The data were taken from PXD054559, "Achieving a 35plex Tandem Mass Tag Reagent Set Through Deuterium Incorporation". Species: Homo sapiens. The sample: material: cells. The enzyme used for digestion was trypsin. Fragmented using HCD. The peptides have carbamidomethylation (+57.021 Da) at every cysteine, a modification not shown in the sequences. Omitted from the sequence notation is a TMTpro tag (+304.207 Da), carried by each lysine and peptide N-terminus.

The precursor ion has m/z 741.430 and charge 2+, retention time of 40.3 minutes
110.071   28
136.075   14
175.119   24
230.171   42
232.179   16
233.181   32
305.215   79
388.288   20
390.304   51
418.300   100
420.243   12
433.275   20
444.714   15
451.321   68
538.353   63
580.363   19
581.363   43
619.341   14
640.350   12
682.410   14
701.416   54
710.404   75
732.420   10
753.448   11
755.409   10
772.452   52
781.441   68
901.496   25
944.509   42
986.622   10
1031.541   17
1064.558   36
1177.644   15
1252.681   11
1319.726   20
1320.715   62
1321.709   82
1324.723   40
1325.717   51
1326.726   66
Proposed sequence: LYEAYSK
Confidence in the match: 0.99
Formula: C57[13C]14H110N10[15N]4O19 | Calculated mass: 1480.8423 Da | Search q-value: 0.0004 | From protein: Cell division control protein 6 homolog (CDC6, Q99741) | Location: 485-491 | Protein's organism: Homo sapiens | Observed mass: 1480.845 Da | Residues the ladder does not order: none
Fragment matches: 136.075 is immonium Y | 305.215 is cleaved tag | 390.304 is a1 | 418.300 is b1 | 451.321 is y1 | 538.353 is y2 | 581.363 is b2 | 682.410 is a3 | 701.416 is y3 | 710.404 is b3 | 732.420 is precursor-18(2+) | 753.448 is a4 | 772.452 is y4 | 781.441 is b4 | 901.496 is y5 | 944.509 is b5 | 1031.541 is b6 | 1064.558 is y6